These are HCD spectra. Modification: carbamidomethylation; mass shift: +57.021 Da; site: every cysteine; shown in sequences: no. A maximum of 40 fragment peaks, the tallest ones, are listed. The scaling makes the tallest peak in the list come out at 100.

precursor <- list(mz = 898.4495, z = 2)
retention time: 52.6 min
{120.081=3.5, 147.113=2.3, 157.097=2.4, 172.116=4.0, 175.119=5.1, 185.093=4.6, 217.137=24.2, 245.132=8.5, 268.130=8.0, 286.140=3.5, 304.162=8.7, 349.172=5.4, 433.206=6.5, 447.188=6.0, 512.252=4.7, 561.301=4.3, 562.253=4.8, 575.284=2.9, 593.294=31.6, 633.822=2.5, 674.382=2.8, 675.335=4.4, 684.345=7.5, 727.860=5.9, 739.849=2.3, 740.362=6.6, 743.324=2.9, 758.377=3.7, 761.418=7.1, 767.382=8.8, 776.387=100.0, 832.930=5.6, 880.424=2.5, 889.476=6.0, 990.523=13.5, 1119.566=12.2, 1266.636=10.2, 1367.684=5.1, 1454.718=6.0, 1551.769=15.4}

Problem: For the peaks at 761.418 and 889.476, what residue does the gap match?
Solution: Delta = 128.058; match: glutamine (Q) (residue mass 128.059).

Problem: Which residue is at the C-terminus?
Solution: It is arginine (R).

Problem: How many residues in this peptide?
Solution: The peptide is 15 residues long.

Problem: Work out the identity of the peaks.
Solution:
175.119,y1
304.162,y2
433.206,y3
561.301,y4
674.382,y5
761.418,y6
889.476,y7
990.523,y8
1119.566,y9
1266.636,y10
633.822,y10++
1367.684,y11
684.345,y11++
1454.718,y12
727.860,y12++
1551.769,y13
776.387,y13++
832.930,y14++
245.132,b2
675.335,y11-H2O++
767.382,y13-H2O++
512.252,b5-H2O
217.137,a2
157.097,internal-PS-CO
185.093,internal-PS
268.130,internal-PST-H2O
286.140,internal-PST
562.253,internal-PSTFE
120.081,F immonium

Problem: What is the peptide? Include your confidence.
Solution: MLPSTFETQSLKEER (99%)

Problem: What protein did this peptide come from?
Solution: Mitochondrial proton/calcium exchanger protein (LETM1, O95202), residues 235 to 249.

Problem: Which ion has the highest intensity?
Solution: The ion y13++ gives the peak at m/z 776.387; it corresponds to the last 13 residues (PSTFETQSLKEER), charge 2+.

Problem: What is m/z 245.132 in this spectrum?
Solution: The annotation at m/z 245.132 is b2, which stands for the first 2 residues (ML), charge 1+.